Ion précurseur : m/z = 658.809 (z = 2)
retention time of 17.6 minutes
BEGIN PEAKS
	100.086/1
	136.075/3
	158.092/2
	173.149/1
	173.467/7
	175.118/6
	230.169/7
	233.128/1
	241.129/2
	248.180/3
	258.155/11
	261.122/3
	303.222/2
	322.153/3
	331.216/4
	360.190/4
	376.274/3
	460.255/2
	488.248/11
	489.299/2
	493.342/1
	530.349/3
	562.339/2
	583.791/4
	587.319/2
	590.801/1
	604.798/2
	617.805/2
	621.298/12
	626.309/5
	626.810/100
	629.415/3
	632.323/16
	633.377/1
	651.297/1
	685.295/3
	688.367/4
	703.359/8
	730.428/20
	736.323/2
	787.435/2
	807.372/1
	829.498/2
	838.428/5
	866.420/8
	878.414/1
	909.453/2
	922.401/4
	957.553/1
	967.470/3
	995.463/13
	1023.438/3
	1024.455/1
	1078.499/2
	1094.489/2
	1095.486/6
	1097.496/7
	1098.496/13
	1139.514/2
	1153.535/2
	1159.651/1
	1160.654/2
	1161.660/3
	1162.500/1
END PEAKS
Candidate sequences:
  (+229.16)-TWDAYEM(+15.99)R [very high]
Mods: a TMT 6/10/11-plex tag on the N-terminus and oxidation on M7
Theoretical neutral mass: 1315.6070 Da
Explained intensity: 60%
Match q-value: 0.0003
Protein: 40S ribosomal protein S20-like protein (CTHT_0020000, G0S379)
Location: 75-82
Taxon: Chaetomium thermophilum
Measured neutral mass: 1315.603 Da
Order not fixed by the main ion series: W2-D3
Identified fragments:
| m/z | ion |
|---|---|
| 175.12 | y1 |
| 322.15 | y2 |
| 685.30 | y5 |
| 331.22 | b1 |
| 632.32 | b3 |
| 703.36 | b4 |
| 866.42 | b5 |
| 995.46 | b6 |
| 158.09 | y1-NH3 |
| 258.16 | y2-CH4SO |
| 621.30 | y5-CH4SO |
| 736.32 | y6-CH4SO |
| 922.40 | y7-CH4SO |
| 1078.50 | b7-CH4SO |
| 303.22 | a1 |
| 489.30 | a2 |
| 838.43 | a5 |
| 967.47 | a6 |
| 626.81 | prec-CH4SO++ |
| 136.08 | immonium Y |
| 230.17 | intact tag |
Another precursor seems to contribute: (+229.16)-LETDVPGK(+229.16), charge 2, m/z 658.89; its peaks: y1 376.27, y3 530.35, y4 629.42, b4 688.37, b5 787.44

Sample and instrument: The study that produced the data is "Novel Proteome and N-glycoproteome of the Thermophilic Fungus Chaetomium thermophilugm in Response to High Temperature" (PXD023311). The sample under study is from Thermochaetoides thermophila. Proteins were digested with trypsin. Acquisition: HCD on Q Exactive Plus.